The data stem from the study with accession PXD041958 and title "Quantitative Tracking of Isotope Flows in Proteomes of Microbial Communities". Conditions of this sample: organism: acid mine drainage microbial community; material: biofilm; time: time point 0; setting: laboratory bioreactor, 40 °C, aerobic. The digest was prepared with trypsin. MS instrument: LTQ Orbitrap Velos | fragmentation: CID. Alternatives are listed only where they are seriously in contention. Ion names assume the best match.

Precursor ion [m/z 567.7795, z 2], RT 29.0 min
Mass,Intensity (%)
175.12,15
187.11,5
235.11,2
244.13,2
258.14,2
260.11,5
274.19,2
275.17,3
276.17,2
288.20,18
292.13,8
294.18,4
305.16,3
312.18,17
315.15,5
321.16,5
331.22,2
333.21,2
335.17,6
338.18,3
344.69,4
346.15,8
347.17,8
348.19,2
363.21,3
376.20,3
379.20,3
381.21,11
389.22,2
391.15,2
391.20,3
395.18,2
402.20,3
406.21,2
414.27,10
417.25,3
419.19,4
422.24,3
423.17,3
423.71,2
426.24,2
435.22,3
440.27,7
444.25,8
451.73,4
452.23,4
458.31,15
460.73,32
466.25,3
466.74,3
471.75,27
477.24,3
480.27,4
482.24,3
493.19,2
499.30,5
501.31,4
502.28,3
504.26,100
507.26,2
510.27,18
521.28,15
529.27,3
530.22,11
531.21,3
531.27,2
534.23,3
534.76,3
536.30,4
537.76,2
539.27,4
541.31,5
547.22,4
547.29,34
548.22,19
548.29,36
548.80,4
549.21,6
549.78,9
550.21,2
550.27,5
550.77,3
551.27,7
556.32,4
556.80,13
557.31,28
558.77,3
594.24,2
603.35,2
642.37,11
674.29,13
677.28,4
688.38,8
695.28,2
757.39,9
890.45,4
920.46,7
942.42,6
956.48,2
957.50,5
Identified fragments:
* 175.12 = y1
* 312.18 = y2
* 541.31 = y4
* 642.37 = y5
* 757.39 = y6
* 379.20 = y6++
* 920.46 = y7
* 460.73 = y7++
* 510.27 = y8++
* 493.19 = b4
* 594.24 = b5
* 695.28 = b6
* 451.73 = y7-H2O++
* 677.28 = b6-H2O
* 942.42 = b8-H2O
* 187.11 = a2
* 558.77 = precursor-H2O++
* 452.23 = y7-H2O++ M+1
Assignment: DVYDTTKHR
Confidence: 99%
PTMs: none | Chemical formula: C48H75N15O17 | Monoisotopic mass: 1133.5465 Da | Matched intensity: 20% | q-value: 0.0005 | Precursor neutral mass: 1133.544 Da | Order not shown by the fragments: none